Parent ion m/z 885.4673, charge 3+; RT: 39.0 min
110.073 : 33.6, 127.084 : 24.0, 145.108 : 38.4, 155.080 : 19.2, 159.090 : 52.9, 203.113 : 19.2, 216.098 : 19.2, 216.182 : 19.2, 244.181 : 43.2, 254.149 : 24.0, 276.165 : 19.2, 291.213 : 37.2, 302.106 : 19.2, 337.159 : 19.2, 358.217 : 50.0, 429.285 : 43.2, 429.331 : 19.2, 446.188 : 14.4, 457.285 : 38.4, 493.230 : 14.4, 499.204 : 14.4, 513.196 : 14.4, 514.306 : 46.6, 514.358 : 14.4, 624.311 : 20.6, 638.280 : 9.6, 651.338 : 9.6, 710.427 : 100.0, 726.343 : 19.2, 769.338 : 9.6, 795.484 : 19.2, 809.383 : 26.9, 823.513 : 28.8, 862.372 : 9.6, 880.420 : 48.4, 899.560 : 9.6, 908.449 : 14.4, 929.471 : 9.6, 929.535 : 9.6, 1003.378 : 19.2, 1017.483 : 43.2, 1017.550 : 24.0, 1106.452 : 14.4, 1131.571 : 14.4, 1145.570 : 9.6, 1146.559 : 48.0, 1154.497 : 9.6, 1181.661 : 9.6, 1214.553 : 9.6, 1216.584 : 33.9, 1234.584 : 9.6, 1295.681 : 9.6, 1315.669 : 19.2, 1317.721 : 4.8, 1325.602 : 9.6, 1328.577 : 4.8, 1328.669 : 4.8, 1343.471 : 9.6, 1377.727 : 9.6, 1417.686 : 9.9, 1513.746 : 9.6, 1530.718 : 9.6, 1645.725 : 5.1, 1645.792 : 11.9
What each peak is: {"276.165": "y2", "624.311": "y5", "809.383": "y7", "880.420": "y8", "1017.483": "y9", "1216.584": "y11", "1315.669": "y12", "1530.718": "y14", "1645.792": "y15", "244.181": "b1", "358.217": "b2", "457.285": "b3", "514.306": "b4", "710.427": "b6", "823.513": "b7", "216.182": "a1", "155.080": "GP internal", "216.098": "NT internal", "254.149": "VGP internal", "337.159": "AQH internal", "110.073": "immonium H", "159.090": "immonium W", "145.108": "intact tag"}
Putative IDs:
1) (itraq4)-VNVGPVIWDNTVAQHAANYANTR: 0.99
Modified residues: an iTRAQ 4-plex tag on the N-terminus; Mass error: +12.0 ppm; Intensity explained: 56%; Bond coverage: 15 of 22; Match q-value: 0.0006; Protein: Pathogenesis-related protein 1 (COLO4_17810, A0A1R3JBJ0); Location: 38-60; Measured neutral mass: 2653.380 Da

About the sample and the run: The sample was prepared from Corchorus olitorius. The study asks how the extracellular matrix (cell wall) proteome of jute seedlings changes over time after infection with the stem rot fungus Macrophomina phaseolina. An uninfected control and samples taken at 24, 48 and 96 hours post infection were labelled with iTRAQ 4-plex, pooled, split by SCX into eight fractions and analysed by LC-MS/MS, with four biological replicates described. Sample conditions: run type: fraction series; material: seedling extracellular matrix; extract: CaCl2-extracted cell wall proteins; itraq mix: uninfected control (114), Macrophomina phaseolina infected 24 h (115), 48 h (116), 96 h (117); fraction: SCX fraction 1. Digest: trypsin. The measurements were made on TripleTOF 6600.